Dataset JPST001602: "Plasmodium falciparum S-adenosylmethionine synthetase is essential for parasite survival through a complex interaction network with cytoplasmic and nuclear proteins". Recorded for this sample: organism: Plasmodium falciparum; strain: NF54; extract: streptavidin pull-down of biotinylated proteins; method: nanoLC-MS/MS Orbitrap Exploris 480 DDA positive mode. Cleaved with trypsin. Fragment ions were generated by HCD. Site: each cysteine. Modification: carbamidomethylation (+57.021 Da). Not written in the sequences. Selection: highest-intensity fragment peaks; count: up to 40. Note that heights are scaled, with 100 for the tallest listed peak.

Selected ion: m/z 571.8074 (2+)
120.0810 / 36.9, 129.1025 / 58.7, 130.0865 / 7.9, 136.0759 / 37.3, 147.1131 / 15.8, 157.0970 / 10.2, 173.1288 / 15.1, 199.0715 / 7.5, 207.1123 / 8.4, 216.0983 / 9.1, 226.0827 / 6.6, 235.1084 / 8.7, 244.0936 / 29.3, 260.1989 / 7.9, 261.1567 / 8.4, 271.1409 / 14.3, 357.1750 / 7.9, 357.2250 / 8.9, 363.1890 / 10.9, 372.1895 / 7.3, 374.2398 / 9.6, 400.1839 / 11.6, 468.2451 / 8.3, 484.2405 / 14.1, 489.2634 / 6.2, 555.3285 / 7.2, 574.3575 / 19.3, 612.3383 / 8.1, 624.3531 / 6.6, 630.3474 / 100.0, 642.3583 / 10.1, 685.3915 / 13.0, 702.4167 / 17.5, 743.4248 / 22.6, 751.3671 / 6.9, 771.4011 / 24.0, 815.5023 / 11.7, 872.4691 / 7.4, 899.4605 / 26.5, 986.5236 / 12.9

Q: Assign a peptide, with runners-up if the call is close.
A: GVNEIPGLTDK (99%)

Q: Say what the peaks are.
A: 147.11 = y1+, 363.19 = y3+, 630.35 = y6+, 743.42 = y7+, 872.47 = y8+, 986.52 = y9+, 157.10 = b2+, 271.14 = b3+, 400.18 = b4+, 130.09 = y1-NH3+, 612.34 = y6-H2O+, 129.10 = a2+, 372.19 = a4+, 216.10 = int. NE-CO, 226.08 = int. NE-H2O, 244.09 = int. NE, 357.18 = int. NEI, 484.24 = int. PGLTD
Further peaks fit a co-eluting peptide: SLRPTSEQLQSLNLK (3+), giving 260.20 = y2+, 357.23 = b3+, 374.24 = y3+, 555.33 = b5+, 574.36 = y5+, 642.36 = b6+, 702.42 = y6+, 771.40 = b7+, 815.50 = y7+, 899.46 = b8+